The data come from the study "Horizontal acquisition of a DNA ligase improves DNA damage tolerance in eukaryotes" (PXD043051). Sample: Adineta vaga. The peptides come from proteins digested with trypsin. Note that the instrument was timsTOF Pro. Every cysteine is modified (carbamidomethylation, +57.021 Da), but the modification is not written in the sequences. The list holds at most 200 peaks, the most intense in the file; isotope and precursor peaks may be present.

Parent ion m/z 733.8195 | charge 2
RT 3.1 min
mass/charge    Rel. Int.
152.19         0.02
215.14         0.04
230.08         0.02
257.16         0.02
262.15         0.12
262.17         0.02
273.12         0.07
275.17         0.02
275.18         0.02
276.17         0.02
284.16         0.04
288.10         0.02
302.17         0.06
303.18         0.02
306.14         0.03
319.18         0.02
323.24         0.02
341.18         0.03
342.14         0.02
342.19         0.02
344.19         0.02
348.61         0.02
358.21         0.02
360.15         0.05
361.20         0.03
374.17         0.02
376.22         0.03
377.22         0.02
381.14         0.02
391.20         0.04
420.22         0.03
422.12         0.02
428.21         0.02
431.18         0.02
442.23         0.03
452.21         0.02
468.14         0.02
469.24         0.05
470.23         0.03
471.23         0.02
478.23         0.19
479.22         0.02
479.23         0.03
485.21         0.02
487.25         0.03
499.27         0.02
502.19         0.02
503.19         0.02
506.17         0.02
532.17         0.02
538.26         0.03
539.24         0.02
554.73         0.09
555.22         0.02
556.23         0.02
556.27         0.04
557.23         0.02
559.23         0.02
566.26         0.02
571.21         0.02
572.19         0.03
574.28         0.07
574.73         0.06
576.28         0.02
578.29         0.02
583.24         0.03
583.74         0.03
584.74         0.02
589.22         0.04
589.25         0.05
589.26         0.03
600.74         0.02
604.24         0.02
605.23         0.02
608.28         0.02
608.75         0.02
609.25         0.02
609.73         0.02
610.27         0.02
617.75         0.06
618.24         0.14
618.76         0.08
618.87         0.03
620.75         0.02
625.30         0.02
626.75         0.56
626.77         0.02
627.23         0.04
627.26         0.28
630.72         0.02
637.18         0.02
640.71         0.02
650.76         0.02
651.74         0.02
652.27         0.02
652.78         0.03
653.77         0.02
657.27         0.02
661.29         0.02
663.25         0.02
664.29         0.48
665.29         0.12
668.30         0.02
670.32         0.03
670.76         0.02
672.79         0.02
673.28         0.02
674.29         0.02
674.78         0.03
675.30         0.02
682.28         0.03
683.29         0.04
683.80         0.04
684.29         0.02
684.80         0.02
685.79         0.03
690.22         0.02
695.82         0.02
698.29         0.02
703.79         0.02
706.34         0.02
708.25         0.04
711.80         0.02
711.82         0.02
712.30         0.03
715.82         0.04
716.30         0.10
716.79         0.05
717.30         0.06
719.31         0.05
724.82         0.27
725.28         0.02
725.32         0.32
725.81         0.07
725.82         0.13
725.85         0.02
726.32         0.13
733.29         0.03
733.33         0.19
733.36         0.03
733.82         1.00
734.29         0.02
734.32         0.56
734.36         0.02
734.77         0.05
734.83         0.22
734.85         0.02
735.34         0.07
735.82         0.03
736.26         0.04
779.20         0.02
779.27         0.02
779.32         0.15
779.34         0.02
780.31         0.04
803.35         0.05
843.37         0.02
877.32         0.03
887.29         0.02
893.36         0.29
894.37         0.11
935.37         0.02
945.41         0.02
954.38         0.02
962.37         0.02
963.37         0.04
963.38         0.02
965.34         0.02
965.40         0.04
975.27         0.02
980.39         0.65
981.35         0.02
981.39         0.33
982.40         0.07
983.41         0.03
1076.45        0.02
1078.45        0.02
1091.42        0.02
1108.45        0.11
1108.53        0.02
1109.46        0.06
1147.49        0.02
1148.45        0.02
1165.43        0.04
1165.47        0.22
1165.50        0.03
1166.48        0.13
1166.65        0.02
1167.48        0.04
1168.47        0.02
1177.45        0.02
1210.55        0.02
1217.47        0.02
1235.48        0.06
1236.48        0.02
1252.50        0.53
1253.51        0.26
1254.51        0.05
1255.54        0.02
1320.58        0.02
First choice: TLSGQSNDGESESR (near certain)
Elemental formula: C55H91N19O28
Calculated monoisotopic mass: 1465.6281 Da
Precursor error: -2.5 ppm
Intensity explained: 71%
Order not shown by the fragments: G9-E10, S13-R14
Explained peaks:
y2: 262.15
y3: 391.20
y4: 478.23
y6: 664.29
y7: 779.32
y8: 893.36
y9: 980.39
y10: 1108.45
y10(2+): 554.73
y11: 1165.47
y11(2+): 583.24
y12: 1252.50
y12(2+): 626.75
y13(2+): 683.29
b2: 215.14
b3: 302.17
b5: 487.25
b6: 574.28
b8: 803.35
b11: 1076.45
y3-NH3: 374.17
y5-H2O: 589.26
y9-H2O: 962.37
y9-NH3: 963.37
y10-NH3: 1091.42
y11-NH3: 1148.45
y11-NH3(2+): 574.73
y12-NH3: 1235.48
y12-H2O(2+): 617.75
y12-NH3(2+): 618.24
y13-H2O(2+): 674.29
y13-NH3(2+): 674.78
b3-H2O: 284.16
b4-H2O: 341.18
b5-H2O: 469.24
b5-NH3: 470.23
b6-H2O: 556.27
b7-H2O: 670.32
p-H2O(2+): 724.82
p-NH3(2+): 725.32
p(2+): 733.82
int. SGQ: 273.12
int. SGQS: 360.15
b3 M+1: 303.18
y11(2+) M+1: 583.74
y12(2+) M+1: 627.26
y6 M+1: 665.29
y13(2+) M+1: 683.80
p-NH3(2+) M+1: 725.82
p-NH3(2+) M+2: 726.32
p(2+) M+1: 734.32
p(2+) M+2: 734.83
y8 M+1: 894.37
y9 M+1: 981.39
y9 M+2: 982.40
y9 M+3: 983.41
y10 M+1: 1109.46
y11 M+1: 1166.48
y11 M+2: 1167.48
y11 M+3: 1168.47
y12-NH3 M+1: 1236.48
y12 M+1: 1253.51
y12 M+2: 1254.51